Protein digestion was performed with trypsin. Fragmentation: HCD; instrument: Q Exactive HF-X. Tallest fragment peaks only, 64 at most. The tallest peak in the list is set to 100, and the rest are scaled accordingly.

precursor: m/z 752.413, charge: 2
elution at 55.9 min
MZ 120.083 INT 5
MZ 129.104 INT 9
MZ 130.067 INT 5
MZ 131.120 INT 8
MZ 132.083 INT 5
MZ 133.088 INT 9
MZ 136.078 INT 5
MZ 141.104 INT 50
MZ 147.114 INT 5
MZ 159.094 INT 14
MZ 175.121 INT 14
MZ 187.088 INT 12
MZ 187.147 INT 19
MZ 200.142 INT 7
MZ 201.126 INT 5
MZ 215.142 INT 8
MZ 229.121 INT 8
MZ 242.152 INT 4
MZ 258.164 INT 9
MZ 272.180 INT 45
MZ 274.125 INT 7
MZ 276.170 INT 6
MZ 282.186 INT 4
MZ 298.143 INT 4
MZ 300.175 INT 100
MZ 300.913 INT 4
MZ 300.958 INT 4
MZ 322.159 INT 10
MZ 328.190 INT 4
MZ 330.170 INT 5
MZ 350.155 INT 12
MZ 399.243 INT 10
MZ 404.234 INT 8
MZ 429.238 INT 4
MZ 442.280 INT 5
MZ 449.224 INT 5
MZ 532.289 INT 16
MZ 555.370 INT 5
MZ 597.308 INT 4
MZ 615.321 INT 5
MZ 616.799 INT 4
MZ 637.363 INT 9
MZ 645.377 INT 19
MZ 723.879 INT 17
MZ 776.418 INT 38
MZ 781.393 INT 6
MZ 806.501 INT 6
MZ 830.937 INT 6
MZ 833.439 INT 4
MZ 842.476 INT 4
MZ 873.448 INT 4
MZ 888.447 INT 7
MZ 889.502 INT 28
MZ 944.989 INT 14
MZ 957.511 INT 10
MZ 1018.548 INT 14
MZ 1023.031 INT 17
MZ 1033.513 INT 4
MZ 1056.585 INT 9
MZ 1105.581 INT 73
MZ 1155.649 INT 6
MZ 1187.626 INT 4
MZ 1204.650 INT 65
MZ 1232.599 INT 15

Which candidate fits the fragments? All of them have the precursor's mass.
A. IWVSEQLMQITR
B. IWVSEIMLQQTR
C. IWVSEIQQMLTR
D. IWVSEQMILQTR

B, which is IWVSEIMLQQTR. Matched ions (b and y): 9 for A, 12 for B, 10 for C and 9 for D.

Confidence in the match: very high
Peak annotations: {"b2": 300.175, "y9": 1105.581, "y10": 1204.650, "a2": 272.180, "y6": 776.418, "y7": 889.502, "y5": 645.377, "y4": 532.289, "y1": 175.121, "y8": 1018.548, "imm W": 159.094, "b3": 399.243, "y3": 404.234, "y2": 276.170, "b5": 615.321, "SEI internal": 330.170, "y10-17": 1187.626, "b5-18": 597.308, "LQ internal": 242.152, "VSEI internal": 429.238}
Likely co-fragmented peptide: WYVVDATDIPLGR/2 at m/z 752.90, with b2 350.155, y4 442.280, b3 449.224, y5 555.370, y9 957.511, y10 1056.585, y11 1155.649